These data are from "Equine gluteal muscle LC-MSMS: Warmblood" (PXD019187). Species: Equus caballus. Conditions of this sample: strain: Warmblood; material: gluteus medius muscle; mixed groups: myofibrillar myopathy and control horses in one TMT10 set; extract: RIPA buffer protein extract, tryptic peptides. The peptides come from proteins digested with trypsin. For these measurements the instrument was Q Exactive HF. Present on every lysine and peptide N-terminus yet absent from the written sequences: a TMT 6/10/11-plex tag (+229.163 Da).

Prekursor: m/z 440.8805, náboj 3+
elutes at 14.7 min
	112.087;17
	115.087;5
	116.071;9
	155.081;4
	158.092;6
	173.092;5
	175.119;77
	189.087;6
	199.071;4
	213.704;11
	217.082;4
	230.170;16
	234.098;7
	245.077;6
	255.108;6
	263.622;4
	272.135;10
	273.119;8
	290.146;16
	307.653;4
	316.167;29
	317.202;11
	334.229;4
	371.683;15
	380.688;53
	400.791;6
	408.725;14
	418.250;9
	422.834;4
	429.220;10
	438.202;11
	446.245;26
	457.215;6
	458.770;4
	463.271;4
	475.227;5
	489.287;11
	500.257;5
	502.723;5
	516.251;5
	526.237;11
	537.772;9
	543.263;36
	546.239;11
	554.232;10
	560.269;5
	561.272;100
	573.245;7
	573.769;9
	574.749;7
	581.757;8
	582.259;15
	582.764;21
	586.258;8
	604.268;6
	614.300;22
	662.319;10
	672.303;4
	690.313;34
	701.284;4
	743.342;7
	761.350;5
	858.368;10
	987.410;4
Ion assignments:
| m/z | ion |
|---|---|
| 175.119 | y1+ +R |
| 290.146 | y2+ +D |
| 316.167 | y5++ +ANR |
| 380.688 | y6++ +E |
| 438.202 | y7++ +D |
| 502.723 | y8++ +E |
| 317.202 | b1+ +S |
| 446.245 | b2+ +E |
| 561.272 | b3+ +D |
| 690.313 | b4+ +E |
| 761.350 | b5+ +A |
| 516.251 | b7++ +NR |
| 573.769 | b8++ +D |
| 158.092 | y1-NH3+ |
| 272.135 | y2-H2O+ |
| 273.119 | y2-NH3+ |
| 429.220 | y3-NH3+ |
| 614.300 | y5-NH3+ |
| 307.653 | y5-NH3++ |
| 371.683 | y6-H2O++ |
| 987.410 | y8-NH3+ |
| 543.263 | b3-H2O+ |
| 672.303 | b4-H2O+ |
| 743.342 | b5-H2O+ |
| 858.368 | b6-NH3+ |
| 418.250 | a2+ |
| 662.319 | a4+ |
| 217.082 | int. ED-CO |
| 245.077 | int. ED |
| 457.215 | int. ANRD |
| 112.087 | imm R-NH3 |
| 230.170 | cleaved tag |
Best hit: SEDEANRDR (firm, 99%)
Mods: only the fixed ones
Chemical formula: C48[13C]4H86N17[15N]O22
Intensity explained: 71%
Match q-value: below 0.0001
Protein: Heat shock-related 70 kDa protein 2 (HSPA2, A0A3Q2HZW1)
Protein's organism: Equus caballus
Order not fixed by the main ion series: N6-R7